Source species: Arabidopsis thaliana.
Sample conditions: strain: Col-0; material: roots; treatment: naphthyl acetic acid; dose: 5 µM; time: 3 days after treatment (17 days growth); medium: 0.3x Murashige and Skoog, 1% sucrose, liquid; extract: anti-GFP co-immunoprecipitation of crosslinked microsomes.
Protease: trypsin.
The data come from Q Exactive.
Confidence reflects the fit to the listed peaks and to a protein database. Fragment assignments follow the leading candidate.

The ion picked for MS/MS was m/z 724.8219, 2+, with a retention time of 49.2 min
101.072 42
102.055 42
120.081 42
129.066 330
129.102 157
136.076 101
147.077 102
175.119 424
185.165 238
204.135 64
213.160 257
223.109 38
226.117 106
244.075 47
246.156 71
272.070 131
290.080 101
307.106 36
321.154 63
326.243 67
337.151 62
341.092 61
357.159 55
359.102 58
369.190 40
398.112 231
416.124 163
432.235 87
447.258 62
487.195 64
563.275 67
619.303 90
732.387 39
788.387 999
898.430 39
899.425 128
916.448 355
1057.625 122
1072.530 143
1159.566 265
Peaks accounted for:
ion	m/z
y1	175.119
y2	246.156
y3	432.235
y4	563.275
y6	788.387
y7	916.448
y9	1072.530
y10	1159.566
b2	290.080
y7-NH3	899.425
b2-H2O	272.070
b3-H2O	359.102
b4-H2O	416.124
a1	102.055
internal QP	226.117
internal PQM	357.159
imm Q	101.072
Best candidate: EC[Carbamidomethyl]SGVQPQMWAR - 99%
Elemental formula: C60H93N19O19S2; Theoretical neutral mass: 1447.6337 Da; Precursor error: -3.0 ppm; Share of listed intensity explained: 58%; Cleavages seen: 8 of 11; Protein match: NADH dehydrogenase [ubiquinone] 1 alpha subcomplex subunit 2 (At5g47890, Q9FIJ2)